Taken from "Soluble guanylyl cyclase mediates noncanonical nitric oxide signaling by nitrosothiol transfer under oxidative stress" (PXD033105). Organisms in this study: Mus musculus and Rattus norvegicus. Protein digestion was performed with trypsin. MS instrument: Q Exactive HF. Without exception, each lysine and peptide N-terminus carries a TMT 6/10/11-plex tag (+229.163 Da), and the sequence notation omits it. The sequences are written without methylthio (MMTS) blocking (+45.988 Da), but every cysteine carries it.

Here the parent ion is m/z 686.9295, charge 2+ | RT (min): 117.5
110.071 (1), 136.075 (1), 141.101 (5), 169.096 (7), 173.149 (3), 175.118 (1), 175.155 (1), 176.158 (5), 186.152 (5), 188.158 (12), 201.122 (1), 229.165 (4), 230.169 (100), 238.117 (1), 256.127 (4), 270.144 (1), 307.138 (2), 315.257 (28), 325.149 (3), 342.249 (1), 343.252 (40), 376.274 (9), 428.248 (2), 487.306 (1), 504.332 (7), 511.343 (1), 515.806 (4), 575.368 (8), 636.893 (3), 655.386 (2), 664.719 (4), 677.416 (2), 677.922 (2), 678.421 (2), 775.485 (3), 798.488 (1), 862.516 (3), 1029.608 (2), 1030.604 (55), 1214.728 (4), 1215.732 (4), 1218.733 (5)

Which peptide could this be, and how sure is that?
IPASSLAQK (99%)

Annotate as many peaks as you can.
230.169 (whole tag), 1030.604 (y(8)), 343.252 (b(1)), 315.257 (a(1)), 376.274 (y(1)), 575.368 (y(3)), 504.332 (y(2)), 169.096 (int PA), 141.101 (int PA-CO), 515.806 (y(8)++), 256.127 (int PAS), 862.516 (y(6)), 775.485 (y(5)), 678.421 (p-NH3++), 677.922 (p-H2O++), 238.117 (int PAS-H2O), 511.343 (b(3)), 798.488 (b(6)), 487.306 (y(2)-NH3), 201.122 (int SL)